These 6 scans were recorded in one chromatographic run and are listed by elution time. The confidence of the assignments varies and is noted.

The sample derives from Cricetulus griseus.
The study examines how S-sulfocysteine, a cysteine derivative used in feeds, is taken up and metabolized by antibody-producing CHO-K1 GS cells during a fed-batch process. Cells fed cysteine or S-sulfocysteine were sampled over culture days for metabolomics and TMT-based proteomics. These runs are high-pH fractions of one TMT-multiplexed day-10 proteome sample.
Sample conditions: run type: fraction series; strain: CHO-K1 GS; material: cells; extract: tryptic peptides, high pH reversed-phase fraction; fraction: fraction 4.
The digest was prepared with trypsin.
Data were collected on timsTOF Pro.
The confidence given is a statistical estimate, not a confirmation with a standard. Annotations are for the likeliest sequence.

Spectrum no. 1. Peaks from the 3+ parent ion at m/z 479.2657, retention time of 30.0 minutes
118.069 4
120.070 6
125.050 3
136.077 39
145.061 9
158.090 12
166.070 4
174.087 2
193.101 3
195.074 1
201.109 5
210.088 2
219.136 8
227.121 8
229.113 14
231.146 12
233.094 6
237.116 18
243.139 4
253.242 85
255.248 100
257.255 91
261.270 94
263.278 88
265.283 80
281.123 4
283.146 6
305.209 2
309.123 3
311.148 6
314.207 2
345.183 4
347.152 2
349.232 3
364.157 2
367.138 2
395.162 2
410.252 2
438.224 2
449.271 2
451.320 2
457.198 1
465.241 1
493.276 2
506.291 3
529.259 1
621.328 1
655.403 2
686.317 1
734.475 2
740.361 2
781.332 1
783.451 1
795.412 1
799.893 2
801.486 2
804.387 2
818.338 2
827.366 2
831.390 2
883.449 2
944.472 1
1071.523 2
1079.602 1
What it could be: no confident match

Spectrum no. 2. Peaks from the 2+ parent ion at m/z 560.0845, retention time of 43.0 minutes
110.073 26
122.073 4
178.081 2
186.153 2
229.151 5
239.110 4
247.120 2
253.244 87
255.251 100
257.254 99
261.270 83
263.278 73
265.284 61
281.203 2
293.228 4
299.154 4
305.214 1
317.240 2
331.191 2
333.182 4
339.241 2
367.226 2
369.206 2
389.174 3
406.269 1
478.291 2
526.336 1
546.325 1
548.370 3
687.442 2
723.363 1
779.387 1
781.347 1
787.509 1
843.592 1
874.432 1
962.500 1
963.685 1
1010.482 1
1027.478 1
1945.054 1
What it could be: unknown

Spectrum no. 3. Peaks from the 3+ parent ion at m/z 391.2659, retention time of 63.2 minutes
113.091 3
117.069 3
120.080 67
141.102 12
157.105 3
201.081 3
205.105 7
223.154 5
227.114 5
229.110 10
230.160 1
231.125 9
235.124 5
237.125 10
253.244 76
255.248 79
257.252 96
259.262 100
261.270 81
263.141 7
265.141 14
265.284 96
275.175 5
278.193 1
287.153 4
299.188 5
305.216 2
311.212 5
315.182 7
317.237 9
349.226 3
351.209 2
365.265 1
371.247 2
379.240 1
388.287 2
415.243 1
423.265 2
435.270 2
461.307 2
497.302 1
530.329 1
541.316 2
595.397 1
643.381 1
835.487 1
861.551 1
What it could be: no peptide assigned

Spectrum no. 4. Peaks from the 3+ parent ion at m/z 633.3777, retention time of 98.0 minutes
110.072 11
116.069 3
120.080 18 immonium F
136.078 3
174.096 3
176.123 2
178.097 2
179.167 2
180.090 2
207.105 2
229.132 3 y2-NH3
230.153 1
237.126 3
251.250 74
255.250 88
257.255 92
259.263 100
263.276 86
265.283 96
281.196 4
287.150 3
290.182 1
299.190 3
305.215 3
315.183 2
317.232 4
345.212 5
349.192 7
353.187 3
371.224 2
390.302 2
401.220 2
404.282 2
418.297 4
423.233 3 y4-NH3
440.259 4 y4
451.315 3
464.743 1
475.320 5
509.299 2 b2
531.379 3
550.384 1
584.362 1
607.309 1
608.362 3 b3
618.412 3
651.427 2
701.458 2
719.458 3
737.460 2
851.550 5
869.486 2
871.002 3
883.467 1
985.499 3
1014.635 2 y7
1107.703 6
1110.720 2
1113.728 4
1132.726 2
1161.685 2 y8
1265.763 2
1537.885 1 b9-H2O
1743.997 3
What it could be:
1) (+304.21)-GFVEFAAK(+304.21)PPAR | 0.50

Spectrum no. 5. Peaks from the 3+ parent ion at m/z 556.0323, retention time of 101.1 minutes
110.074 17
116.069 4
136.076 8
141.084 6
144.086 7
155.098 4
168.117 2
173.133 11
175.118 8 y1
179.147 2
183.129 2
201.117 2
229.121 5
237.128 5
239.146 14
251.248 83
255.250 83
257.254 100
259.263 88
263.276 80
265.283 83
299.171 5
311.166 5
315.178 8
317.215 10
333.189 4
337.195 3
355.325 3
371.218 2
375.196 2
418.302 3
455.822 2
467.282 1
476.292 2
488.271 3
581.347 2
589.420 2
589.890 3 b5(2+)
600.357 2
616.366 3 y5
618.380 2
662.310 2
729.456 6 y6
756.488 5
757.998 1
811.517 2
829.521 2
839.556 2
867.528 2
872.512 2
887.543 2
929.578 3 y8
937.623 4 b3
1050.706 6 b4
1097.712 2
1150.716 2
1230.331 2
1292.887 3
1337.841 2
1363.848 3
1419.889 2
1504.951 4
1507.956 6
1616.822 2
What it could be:
1) (+304.21)-K(+304.21)TVLQLSLR | 0.60

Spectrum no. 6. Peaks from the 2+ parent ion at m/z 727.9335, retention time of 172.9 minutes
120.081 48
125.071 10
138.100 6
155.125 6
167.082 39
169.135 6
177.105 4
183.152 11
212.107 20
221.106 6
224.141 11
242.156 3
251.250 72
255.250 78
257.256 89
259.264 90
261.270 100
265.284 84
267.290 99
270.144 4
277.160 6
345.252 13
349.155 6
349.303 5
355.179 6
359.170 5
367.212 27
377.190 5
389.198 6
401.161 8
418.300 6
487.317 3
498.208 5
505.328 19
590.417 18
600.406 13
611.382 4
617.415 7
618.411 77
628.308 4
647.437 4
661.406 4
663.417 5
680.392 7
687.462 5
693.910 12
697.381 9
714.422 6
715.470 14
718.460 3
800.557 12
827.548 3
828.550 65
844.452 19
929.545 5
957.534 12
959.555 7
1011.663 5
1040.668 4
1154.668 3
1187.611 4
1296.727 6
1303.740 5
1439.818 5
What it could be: unidentified